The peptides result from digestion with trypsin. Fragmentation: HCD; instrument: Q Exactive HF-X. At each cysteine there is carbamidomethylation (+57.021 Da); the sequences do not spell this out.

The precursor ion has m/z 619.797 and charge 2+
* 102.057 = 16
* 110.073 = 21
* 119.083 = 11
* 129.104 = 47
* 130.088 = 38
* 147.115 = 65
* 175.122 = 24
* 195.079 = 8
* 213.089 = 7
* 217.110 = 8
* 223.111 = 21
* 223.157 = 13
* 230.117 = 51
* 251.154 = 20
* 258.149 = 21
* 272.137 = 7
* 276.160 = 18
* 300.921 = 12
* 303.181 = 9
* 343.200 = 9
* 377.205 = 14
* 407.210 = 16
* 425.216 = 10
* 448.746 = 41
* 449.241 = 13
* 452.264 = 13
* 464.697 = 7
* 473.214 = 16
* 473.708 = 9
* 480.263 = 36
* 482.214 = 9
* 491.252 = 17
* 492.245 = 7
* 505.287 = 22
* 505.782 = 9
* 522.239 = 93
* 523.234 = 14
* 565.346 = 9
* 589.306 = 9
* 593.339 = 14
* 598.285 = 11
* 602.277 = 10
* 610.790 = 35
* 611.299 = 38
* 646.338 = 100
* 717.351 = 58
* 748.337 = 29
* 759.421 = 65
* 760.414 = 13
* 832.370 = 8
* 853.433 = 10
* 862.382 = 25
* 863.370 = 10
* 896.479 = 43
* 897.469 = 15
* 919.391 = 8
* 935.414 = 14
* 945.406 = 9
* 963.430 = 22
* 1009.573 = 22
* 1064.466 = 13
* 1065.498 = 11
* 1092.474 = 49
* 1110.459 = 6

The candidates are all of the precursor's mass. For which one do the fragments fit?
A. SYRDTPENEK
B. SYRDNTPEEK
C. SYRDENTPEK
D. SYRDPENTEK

Choose D, SYRDPENTEK. Matched fragment ions of the b and y series: 9 for A, 9 for B, 9 for C and 12 for D.

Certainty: secure, 99%
What each peak is: 522.239 = b4; 147.115 = y1; 717.351 = y6; 1092.474 = b9; 129.104 = y1-H2O; 130.088 = y1-NH3; 610.790 = precursor-H2O^2; 748.337 = b6; 862.382 = b7; 963.430 = b8; 223.111 = a2; 258.149 = y2-H2O; 276.160 = y2; 491.252 = y4; 473.214 = b8-H2O^2; 102.057 = immonium E; 407.210 = b3; 377.205 = y3; 473.708 = b8-NH3^2; 482.214 = b8^2; 213.089 = DP internal; 272.137 = RD internal